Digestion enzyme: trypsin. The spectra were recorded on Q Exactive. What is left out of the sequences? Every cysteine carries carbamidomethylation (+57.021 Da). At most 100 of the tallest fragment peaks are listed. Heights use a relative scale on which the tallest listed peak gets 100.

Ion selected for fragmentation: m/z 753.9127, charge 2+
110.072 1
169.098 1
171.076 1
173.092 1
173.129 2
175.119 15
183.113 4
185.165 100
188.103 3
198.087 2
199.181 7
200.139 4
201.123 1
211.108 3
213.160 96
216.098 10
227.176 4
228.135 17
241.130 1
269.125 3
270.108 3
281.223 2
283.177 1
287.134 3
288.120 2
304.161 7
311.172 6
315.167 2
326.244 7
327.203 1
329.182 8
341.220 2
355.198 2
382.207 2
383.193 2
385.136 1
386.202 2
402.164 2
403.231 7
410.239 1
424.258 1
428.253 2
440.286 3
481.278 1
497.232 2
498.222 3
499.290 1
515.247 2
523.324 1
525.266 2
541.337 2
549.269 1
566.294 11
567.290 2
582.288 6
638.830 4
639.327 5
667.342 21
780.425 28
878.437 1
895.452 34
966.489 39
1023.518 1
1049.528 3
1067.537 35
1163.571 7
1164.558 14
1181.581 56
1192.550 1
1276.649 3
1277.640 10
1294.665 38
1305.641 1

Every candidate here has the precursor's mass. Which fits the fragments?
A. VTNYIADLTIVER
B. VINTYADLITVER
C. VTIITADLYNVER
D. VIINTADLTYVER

D, that is, VIINTADLTYVER.

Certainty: 0.99
Annotation: 175.119 = y1, 304.161 = y2, 403.231 = y3, 566.294 = y4, 667.342 = y5, 780.425 = y6, 895.452 = y7, 966.489 = y8, 1067.537 = y9, 1181.581 = y10, 1294.665 = y11, 213.160 = b2, 326.244 = b3, 440.286 = b4, 541.337 = b5, 287.134 = y2-17, 386.202 = y3-17, 549.269 = y4-17, 382.207 = y6-17^2, 1049.528 = y9-18, 525.266 = y9-18^2, 1163.571 = y10-18, 1164.558 = y10-17, 582.288 = y10-18^2, 1276.649 = y11-18, 1277.640 = y11-17, 638.830 = y11-18^2, 639.327 = y11-17^2, 523.324 = b5-18, 185.165 = a2, 173.092 = internal-TA, 188.103 = internal-NT-28, 198.087 = internal-NT-18, 199.181 = internal-II-28, 200.139 = internal-IN-28, 216.098 = internal-NT, 227.176 = internal-II, 228.135 = internal-IN, 270.108 = internal-TAD-18, 288.120 = internal-TAD, 311.172 = internal-INT-18, 329.182 = internal-INT, 341.220 = internal-IIN, 402.164 = internal-NTAD